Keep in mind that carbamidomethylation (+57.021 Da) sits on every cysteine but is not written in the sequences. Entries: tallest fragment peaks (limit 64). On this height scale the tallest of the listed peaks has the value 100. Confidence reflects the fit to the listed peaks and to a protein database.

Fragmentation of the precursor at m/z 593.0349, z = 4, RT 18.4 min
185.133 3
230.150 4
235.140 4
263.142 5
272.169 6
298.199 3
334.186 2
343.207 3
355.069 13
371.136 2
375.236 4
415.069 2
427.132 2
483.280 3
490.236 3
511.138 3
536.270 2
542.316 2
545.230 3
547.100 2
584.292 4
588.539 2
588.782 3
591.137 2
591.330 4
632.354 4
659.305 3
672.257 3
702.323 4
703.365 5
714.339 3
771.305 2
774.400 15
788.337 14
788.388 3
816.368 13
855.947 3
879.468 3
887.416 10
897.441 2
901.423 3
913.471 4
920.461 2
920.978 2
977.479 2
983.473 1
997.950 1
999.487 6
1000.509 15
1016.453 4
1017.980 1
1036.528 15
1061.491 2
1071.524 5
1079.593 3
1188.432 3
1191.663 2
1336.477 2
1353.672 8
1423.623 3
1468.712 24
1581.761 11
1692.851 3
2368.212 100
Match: TKDANEEIDGDERPVTSHLSR
P(correct): 0.90
Formula: C96H157N31O39
Theoretical neutral mass: 2368.1255 Da
Precursor error: -6.3 ppm
Share of listed intensity explained: 27%
Backbone bonds with an ion: 9 of 20
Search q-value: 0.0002
Observed mass: 2368.110 Da
Labelled peaks: 1468.712 y13; 788.337 b7; 1581.761 y14; 1353.672 y12; 230.150 b2; 1016.453 b9; 591.330 y10^2; 375.236 y3; 659.305 b6; 901.423 b8; 1692.851 y15-H2O; 490.236 y13^3; 588.782 precursor-NH3^4; 855.947 y15^2; 879.468 y8-NH3; 588.539 precursor-H2O^4; 1061.491 y19-H2O^2; 771.305 b7-NH3; 920.461 y16^2; 920.978 y16^2+i; 977.479 y17^2; 997.950 b18^2

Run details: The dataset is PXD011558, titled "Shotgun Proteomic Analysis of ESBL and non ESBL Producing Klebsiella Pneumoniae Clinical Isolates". The sample was sourced from Klebsiella pneumoniae subsp. pneumoniae KP5-1. The digestion used trypsin. Instrument | TripleTOF 5600.